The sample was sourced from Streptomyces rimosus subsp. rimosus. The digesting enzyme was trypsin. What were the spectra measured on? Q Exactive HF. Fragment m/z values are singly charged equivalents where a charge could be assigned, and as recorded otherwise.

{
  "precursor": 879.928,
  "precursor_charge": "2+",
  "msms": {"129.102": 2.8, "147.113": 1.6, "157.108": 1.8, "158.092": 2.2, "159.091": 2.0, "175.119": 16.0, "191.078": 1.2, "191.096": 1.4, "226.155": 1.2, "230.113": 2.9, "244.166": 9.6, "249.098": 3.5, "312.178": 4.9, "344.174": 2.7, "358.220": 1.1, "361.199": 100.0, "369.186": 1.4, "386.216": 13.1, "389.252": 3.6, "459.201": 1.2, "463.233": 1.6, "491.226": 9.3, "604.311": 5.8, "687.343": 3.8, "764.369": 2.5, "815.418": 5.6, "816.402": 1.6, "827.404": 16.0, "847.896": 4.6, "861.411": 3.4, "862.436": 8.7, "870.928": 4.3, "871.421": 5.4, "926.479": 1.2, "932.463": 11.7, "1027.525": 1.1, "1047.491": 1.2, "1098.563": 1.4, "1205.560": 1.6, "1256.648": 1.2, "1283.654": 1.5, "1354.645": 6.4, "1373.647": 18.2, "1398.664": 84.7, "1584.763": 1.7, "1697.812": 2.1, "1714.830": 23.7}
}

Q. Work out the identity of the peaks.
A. 175.12 is y1; 361.20 is y2; 932.46 is y9; 1047.49 is y10; 1205.56 is y12; 1373.65 is y14; 230.11 is b2; 386.22 is b3; 827.40 is b8; 926.48 is b9; 1027.53 is b10; 1098.56 is b11; 1283.65 is b14; 1398.66 is b15; 1584.76 is b16; 157.11 is y1-H2O; 158.09 is y1-NH3; 344.17 is y2-NH3; 459.20 is y3-NH3; 369.19 is b3-NH3; 358.22 is a3; 870.93 is precursor-H2O++; 871.42 is precursor-NH3++; 159.09 is imm. W

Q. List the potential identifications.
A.
  TQRPAGTDVTAGGADWR (confident)

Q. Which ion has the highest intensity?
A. Peak at m/z 361.199, assigned y2: the last 2 residues (WR), charge 1+.

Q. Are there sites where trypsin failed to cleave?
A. Count: 0.

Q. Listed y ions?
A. y1, y2, y9, y10, y12 and y14.

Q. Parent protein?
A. DUF3140 domain-containing protein (SRIMR7_38495, A0ABY3ZE10), residues 80 to 96.